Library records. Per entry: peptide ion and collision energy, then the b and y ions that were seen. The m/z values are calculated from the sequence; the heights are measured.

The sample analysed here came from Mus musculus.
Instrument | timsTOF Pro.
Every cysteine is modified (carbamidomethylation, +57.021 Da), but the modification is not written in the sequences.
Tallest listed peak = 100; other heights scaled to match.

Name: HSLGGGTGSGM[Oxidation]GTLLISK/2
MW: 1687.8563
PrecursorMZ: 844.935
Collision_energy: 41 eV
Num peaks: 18
338.1823 94 b3
347.2289 100 y3
395.2037 72 b4
452.2252 74 b5
460.3130 54 y4
509.2467 91 b6
573.3970 85 y5
610.2944 57 b7
667.3158 43 b8
674.4447 59 y6
731.4662 41 y7
754.3478 80 b9
811.3693 52 b10
878.5016 87 y8
935.5230 51 y9
958.4047 55 b11
1022.5551 82 y10
1079.5765 88 y11

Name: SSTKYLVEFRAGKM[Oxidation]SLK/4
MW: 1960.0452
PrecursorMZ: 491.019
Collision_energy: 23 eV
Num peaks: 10
527.2973 60 y9^2
567.2773 88 b5
591.8186 76 y10^2
641.3528 100 y11^2
641.8431 74 b11^2
680.3614 62 b6
697.8948 50 y12^2
779.4265 51 y13^2
779.4298 67 b7
807.9191 35 b14^2

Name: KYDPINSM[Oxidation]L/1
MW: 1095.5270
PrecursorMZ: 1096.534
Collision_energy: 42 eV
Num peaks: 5
407.1925 85 b3
690.3491 100 y6
731.3723 85 b6
965.4397 15 b8
968.4393 86 y8

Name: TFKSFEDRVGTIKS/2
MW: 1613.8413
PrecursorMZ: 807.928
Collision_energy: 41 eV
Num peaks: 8
347.2289 100 y3
377.2183 63 b3
505.2980 48 y5
740.3614 55 b6
760.4676 60 y7
855.3883 70 b7
875.4945 83 y8
1004.5371 51 y9

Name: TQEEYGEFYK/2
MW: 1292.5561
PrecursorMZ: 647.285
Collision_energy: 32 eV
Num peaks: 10
310.1761 56 y2
359.1561 90 b3
457.2445 76 y3
488.1987 31 b4
586.2872 27 y4
643.3086 72 y5
806.3719 26 y6
837.3261 73 b7
935.4146 100 y7
1064.4572 70 y8

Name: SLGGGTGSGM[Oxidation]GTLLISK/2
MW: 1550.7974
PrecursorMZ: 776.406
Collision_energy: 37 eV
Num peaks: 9
315.1663 67 b4
347.2289 48 y3
460.3130 51 y4
530.2569 66 b7
617.2889 32 b8
731.4662 63 y7
935.5230 49 y9
1022.5551 100 y10
1079.5765 37 y11

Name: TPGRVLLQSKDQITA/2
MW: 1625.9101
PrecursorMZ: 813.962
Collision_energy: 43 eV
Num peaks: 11
304.1867 51 y3
412.2303 28 b4
624.3828 54 b6
675.3672 55 y6
737.4669 34 b7
762.3992 43 y7
865.5254 47 b8
890.4578 43 y8
952.5574 44 b9
1003.5419 9 y9
1080.6525 100 b10

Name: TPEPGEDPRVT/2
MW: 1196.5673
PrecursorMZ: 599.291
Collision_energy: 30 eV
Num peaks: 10
328.1503 34 b3
425.2031 42 b4
472.2878 100 y4
482.2245 40 b5
587.3148 26 y5
716.3574 23 y6
726.2941 72 b7
773.3788 29 y7
870.4316 51 y8
999.4742 34 y9

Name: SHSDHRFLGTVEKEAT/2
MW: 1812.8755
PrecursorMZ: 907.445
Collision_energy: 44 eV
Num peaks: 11
427.1572 57 b4
448.2402 48 y4
564.2161 24 b5
577.2828 45 y5
676.3512 70 y6
777.3989 59 y7
834.4203 100 y8
867.3856 47 b7
947.5044 15 y9
980.4697 48 b8
1037.4912 22 b9

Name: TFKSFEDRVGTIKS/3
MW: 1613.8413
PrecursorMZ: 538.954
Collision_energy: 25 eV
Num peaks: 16
377.2183 18 b3
438.2509 44 y8^2
464.2504 27 b4
502.7722 33 y9^2
505.2980 18 y5
555.7825 22 b9^2
576.3064 33 y10^2
584.2933 32 b10^2
604.3665 26 y6
611.3188 15 b5
619.8224 100 y11^2
634.8171 44 b11^2
683.8699 53 y12^2
691.3591 82 b12^2
755.4066 20 b13^2
757.4041 41 y13^2